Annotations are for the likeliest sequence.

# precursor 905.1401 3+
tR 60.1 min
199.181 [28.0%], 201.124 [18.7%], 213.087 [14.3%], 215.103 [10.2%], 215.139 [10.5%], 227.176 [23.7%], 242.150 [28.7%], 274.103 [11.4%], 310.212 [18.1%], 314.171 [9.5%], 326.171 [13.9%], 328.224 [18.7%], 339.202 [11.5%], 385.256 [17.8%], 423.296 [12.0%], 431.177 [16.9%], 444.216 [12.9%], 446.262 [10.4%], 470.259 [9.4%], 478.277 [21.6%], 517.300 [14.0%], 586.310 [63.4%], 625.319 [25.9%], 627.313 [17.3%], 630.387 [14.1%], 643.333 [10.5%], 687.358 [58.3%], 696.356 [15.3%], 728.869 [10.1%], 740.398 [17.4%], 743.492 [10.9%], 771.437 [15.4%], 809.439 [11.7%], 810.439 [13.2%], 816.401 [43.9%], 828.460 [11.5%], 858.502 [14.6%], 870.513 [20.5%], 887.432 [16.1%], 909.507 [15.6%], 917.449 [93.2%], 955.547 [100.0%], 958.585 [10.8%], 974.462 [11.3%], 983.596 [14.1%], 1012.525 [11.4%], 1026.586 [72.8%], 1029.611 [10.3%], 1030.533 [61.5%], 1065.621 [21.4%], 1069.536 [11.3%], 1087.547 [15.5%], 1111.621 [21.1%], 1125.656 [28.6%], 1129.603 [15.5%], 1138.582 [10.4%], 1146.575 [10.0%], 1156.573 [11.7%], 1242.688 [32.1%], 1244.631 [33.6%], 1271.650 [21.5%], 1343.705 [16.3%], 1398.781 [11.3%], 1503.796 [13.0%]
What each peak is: 955.547 [y9+]; 1026.586 [y10+]; 242.150 [b2+]; 1125.656 [y11+]; 625.319 [internal-PDILAD]; 478.277 [y9++]; 201.124 [y2-NH3+]; 740.398 [b8+]; 627.313 [b7+]; 431.177 [internal-SLDD]; 887.432 [b9+]; 1087.547 [b11+]; 858.502 [y8+]; 630.387 [y6+]; 517.300 [y5+]; 326.171 [internal-PDI]; 1156.573 [b12-H2O+]; 339.202 [internal-AVAP]; 1069.536 [b11-H2O+]; 974.462 [b10+]; 446.262 [y4+]; 314.171 [internal-EAL]
Matches:
1. IQAGGEALM[Oxidation]SLSLDDAVAPDILADIAK (99%)
Mods: oxidation on M9
Calculated monoisotopic mass: 2712.3892 Da
Share of listed intensity explained: 36%
Bond coverage: 13 of 26
Protein: D-3-phosphoglycerate dehydrogenase (serA, Q0RDI9)
Location: 489-515
Taxon: Frankia alni
Measured neutral mass: 2712.398 Da
Order not fixed by the main ion series: I1-Q2, A3-A7, S12-A16, D20-I21, D24-K27
Probable co-eluting peptide: LITIAGDGSVASADVVDVLTETPAGWR (3+, m/z 905.14): 227.176 [b2+]; 328.224 [b3+]; 586.310 [y5+]; 687.358 [y6+]; 816.401 [y7+]; 917.449 [y8+]; 1030.533 [y9+]; 1129.603 [y10+]; 1244.631 [y11+]; 1271.650 [b14+]; 1343.705 [y12+]

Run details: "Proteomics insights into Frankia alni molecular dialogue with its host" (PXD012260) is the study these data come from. Taxonomy: Frankia alni ACN14a. Recorded for this sample: strain: ACN14a. The peptides result from digestion with trypsin. Mass spectrometer used: Q Exactive.